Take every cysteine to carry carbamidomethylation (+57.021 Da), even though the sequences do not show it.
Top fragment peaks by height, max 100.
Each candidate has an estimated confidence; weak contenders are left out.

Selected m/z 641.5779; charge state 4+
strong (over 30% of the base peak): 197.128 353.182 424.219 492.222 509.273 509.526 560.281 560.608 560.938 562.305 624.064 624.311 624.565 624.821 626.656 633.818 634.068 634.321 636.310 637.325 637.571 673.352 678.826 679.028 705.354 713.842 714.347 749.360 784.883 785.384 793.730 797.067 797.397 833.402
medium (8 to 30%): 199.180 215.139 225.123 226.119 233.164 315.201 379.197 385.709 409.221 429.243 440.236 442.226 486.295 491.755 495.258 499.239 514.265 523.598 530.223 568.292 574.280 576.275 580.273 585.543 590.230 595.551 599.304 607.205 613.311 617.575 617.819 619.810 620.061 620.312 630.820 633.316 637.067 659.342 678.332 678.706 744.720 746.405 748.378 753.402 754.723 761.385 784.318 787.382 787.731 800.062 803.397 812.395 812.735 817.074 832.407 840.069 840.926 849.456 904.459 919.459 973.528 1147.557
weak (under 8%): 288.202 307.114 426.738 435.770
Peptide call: [Acetyl]-DARLKQLQAAAAHWQQHQQHR
Est. probability: 0.85
Competing matches: none close
Mods: acetylation on the N-terminus | Backbone bonds with an ion: 10 of 20 | Source protein: YLP motif-containing protein 1 (YLPM1, P49750) | Position in protein: 377-397 | Species: Homo sapiens | Precursor neutral mass: 2562.282 Da | Residues the ladder does not order: D1-Q8, A12-H13, W14-Q15, Q19-H20
Fragment assignments:
* 440.24 = y3
* 568.29 = y4
* 705.35 = y5
* 353.18 = y5(2+)
* 833.40 = y6
* 1147.56 = y8
* 574.28 = y8(2+)
* 678.33 = y10(2+)
* 713.84 = y11(2+)
* 749.36 = y12(2+)
* 784.88 = y13(2+)
* 523.60 = y13(3+)
* 797.07 = b20(3+)
* 637.33 = precursor-NH3(4+)
* 637.57 = precursor-NH3(4+) 13C
* 714.35 = y11(2+) 13C
* 785.38 = y13(2+) 13C
* 797.40 = b20(3+) 13C

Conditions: The sample originates from Homo sapiens. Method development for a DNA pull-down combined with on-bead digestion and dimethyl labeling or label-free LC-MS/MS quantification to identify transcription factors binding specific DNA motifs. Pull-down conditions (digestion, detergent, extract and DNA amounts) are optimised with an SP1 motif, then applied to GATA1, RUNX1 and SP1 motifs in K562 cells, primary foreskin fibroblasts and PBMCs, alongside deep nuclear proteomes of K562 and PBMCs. Recorded for this sample: method: label-free. Which fragmentation method? HCD.